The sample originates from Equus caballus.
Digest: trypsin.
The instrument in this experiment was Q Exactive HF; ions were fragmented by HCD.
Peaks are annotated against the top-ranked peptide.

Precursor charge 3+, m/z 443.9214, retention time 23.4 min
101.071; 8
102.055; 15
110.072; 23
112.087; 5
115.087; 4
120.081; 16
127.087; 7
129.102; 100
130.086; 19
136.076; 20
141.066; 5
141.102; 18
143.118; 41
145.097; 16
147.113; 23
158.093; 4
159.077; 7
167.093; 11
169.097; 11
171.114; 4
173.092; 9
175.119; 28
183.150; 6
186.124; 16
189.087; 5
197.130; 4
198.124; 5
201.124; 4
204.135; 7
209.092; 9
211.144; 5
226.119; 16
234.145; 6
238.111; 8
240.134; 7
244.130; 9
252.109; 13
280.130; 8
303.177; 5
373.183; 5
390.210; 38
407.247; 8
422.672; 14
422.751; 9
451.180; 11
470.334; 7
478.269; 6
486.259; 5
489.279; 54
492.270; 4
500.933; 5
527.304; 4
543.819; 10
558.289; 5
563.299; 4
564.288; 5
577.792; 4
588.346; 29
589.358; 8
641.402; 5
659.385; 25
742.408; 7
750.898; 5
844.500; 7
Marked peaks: 175.119 y1 +R; 303.177 y2 +Q; 390.210 y3 +S; 489.279 y4 +V; 588.346 y5 +V; 659.385 y6 +A; 844.500 y7 +K(cam); 422.751 y7++; 543.819 y9++ +IE; 244.130 b2 +DK; 486.259 b4 +IE; 742.408 b6 +K(cam)A; 158.093 y1-NH3; 373.183 y3-NH3; 478.269 y8-H2O++; 226.119 b2-H2O; 101.071 imm(Q); 102.055 imm(E); 112.087 imm(R-NH3)
Possible sequences:
* DKIEK(cam)AVVSQR (probable, 85%)
PTMs: carbamidomethylation on K5
Theoretical neutral mass: 1328.7412 Da
Mass error: +0.9 ppm
Share of listed intensity explained: 35%
Measured neutral mass: 1328.742 Da
Residues the ladder does not order: D1-K2, I3-E4